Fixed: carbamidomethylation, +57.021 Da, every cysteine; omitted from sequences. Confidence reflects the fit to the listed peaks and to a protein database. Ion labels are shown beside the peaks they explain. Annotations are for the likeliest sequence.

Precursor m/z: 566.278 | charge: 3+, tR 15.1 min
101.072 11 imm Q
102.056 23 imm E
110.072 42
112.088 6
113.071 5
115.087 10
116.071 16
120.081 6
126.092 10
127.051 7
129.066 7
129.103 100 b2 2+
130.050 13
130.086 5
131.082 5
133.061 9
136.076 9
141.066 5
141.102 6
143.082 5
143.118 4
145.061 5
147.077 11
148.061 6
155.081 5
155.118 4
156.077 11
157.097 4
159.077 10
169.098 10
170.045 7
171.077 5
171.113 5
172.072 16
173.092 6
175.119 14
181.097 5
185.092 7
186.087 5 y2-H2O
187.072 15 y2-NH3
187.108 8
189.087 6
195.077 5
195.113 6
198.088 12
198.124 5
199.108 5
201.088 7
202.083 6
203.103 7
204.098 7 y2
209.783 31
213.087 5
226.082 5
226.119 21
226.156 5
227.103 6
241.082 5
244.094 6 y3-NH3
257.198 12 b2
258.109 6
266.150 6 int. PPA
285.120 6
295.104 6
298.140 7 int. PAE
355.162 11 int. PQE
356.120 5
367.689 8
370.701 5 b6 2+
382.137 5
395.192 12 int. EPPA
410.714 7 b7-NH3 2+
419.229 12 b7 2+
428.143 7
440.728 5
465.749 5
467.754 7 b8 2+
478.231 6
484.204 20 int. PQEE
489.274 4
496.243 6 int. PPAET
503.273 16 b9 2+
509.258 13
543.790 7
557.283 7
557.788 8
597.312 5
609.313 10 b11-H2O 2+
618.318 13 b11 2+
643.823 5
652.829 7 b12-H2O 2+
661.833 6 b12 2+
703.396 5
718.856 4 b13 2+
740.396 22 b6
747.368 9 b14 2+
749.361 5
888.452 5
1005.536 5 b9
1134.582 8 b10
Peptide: KKPQEEPPAETSNGNA
Estimated probability: 0.99
Other contenders: n/a
Modifications: none; Molecular formula: C70H113N21O28; Calculated mass: 1695.8064 Da; Bond coverage: 10 of 15; Organism: Macrostomum lignano; Neutral mass: 1695.812 Da; Order not fixed by the main ion series: P3-E6, N15-A16

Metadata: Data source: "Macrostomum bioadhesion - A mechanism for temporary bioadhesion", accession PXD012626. The sample material stems from Macrostomum lignano. Protein digestion was performed with Lys-N. Setup: Q Exactive, HCD.